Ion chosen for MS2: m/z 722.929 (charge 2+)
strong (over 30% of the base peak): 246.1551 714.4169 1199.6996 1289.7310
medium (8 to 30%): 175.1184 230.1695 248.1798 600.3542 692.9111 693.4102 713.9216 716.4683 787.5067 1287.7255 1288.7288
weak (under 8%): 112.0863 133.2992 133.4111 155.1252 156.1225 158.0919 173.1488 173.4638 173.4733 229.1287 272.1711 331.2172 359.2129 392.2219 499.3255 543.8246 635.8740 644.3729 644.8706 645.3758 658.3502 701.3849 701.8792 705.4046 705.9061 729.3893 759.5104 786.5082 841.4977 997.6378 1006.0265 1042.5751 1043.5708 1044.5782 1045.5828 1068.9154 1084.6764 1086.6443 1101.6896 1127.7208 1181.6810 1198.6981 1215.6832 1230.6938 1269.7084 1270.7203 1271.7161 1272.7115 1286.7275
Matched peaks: {"175.12": "y1 +R", "246.16": "y2 +A", "658.35": "y6", "729.39": "y7 +A", "1086.64": "y8 +K(+229.16)", "543.82": "y8^2", "359.21": "b1 +(+229.16)-E", "716.47": "b2 +K(+229.16)", "787.51": "b3 +A", "997.64": "b5 +PL", "499.33": "b5^2", "1084.68": "b6 +S", "1199.70": "b7 +D", "600.35": "b7^2", "635.87": "b8^2 +A", "158.09": "y1-17", "229.13": "y2-17", "1181.68": "b7-18", "331.22": "a1", "759.51": "a3", "713.92": "parent-18^2", "714.42": "parent-17^2", "112.09": "imm. R-17", "230.17": "intact tag"}
Proposed peptides:
1. (+229.16)-EK(+229.16)APLSDAR	secure, 99%
PTMs: a TMT 6/10/11-plex tag on the N-terminus and a TMT 6/10/11-plex tag on K2
Elemental formula: C57[13C]8H111N15[15N]2O19
Theoretical neutral mass: 1443.8451 Da
Matched intensity: 59%
Backbone bonds with an ion: 7 of 8
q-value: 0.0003
Source protein: Altered inheritance of mitochondria protein 21 (CTHT_0042770, G0SAM1)
Organism: Chaetomium thermophilum
Neutral mass: 1443.843 Da
Order taken from the database: P4-L5

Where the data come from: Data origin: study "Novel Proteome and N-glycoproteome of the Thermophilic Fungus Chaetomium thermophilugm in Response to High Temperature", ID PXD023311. The specimen is from Thermochaetoides thermophila. Sample conditions: strain: CGMCC 3.17990; material: mycelium; medium: CCM medium; time: 3 days growth; temperature: 30, 50 and 55 °C mixed in one TMT set; fraction: 17. Proteins were cut into peptides with trypsin. Acquired on Q Exactive Plus with HCD.